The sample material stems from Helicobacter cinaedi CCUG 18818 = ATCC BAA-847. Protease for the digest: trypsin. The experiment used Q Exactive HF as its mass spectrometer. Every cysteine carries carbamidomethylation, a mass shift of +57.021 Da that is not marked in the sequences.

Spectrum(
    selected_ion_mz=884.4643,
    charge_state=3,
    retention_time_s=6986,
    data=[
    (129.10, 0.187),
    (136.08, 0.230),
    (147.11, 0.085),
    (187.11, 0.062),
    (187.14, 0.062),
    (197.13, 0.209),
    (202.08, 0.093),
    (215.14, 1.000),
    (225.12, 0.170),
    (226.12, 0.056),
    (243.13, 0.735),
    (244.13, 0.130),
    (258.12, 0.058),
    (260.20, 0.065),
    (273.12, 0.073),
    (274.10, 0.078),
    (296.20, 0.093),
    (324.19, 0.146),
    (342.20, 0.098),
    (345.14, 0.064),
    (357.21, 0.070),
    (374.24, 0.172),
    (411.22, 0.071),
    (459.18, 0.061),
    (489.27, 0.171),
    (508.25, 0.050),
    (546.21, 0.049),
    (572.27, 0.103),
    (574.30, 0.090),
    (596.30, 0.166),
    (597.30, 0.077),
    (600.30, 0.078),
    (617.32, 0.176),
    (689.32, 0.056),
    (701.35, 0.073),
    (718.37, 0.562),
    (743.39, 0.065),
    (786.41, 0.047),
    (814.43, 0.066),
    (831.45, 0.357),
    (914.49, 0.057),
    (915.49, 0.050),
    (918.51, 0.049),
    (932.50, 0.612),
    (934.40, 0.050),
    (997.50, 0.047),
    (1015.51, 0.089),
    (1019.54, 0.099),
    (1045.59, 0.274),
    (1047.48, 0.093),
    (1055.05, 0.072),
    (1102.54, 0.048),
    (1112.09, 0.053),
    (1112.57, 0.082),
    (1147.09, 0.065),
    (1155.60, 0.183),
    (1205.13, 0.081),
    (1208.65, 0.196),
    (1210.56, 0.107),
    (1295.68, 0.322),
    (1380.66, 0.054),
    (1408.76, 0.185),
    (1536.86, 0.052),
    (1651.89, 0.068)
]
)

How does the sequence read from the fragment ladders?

Precursor record: m/z 884.4643 | charge 3+ | neutral mass 2650.371 Da.

We read the y series from the C-terminus, starting from water plus a proton (19.018):
y1 147.11: +128.09 = K
y2 260.20: +113.09 = L/I
y3 374.24: +114.04 = N
y4 489.27: +115.03 = D
y5 617.32: +128.05 = Q
y6 718.37: +101.05 = T
y7 831.45: +113.08 = L/I
y8 932.50: +101.05 = T
y9 1045.59: +113.09 = L/I
y10 1208.65: +163.06 = Y
y11 1295.68: +87.03 = S
y12 1408.76: +113.08 = L/I
y13 1536.86: +128.10 = K
y14 1651.89: +115.03 = D
Last y -> MH+ (whole peptide): 999.49 = a gap (residues unknown)

The b series is read from the N-terminus and starts from a proton (1.007):
b2 243.13: +242.12 = a gap, perhaps E + L/I, or K + N
b3 342.20: +99.07 = V
b 701.35: +359.15 = a gap (residues unknown)

From b 701.35, y 1651.89 and the neutral mass: 299.15 = a gap, perhaps L/I + W

Result: [242.12 Da]V[359.15 Da][299.15 Da]DKLSYLTLTQDNLK, incomplete where a mass is shown. I and L are not distinguished.

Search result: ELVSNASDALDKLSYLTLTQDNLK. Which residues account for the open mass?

EL accounts for the 242.12 gap (calc. 242.127).
SNAS accounts for the 359.15 gap (calc. 359.144).
DAL accounts for the 299.15 gap (calc. 299.148).
Peptide mass: 2650.370 Da (calculated).

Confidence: 99%
Fragment annotation:
a2: 215.14
b2: 243.13
y8: 932.50
y6: 718.37
y7: 831.45
y11: 1295.68
y9: 1045.59
Y immonium: 136.08
y10: 1208.65
y1-H2O: 129.10
y12: 1408.76
y21^2: 1155.60
y5: 617.32
y3: 374.24
y4: 489.27
b2-H2O: 225.12
b6-H2O: 596.30
b3-H2O: 324.19
y18^2: 1019.54
b3: 342.20
int SN: 202.08
y1: 147.11
y22^2: 1205.13
int ASD: 274.10
y5-NH3: 600.30
b7: 701.35
int SNA: 273.12
y19^2: 1055.05
b4-H2O: 411.22
y3-NH3: 357.21
y14: 1651.89
y7-NH3: 814.43
y2: 260.20
int TQD: 345.14
int VS: 187.11
y8-H2O: 914.49
y20^2: 1112.09
y13: 1536.86
y8-NH3: 915.49
y16^2: 918.51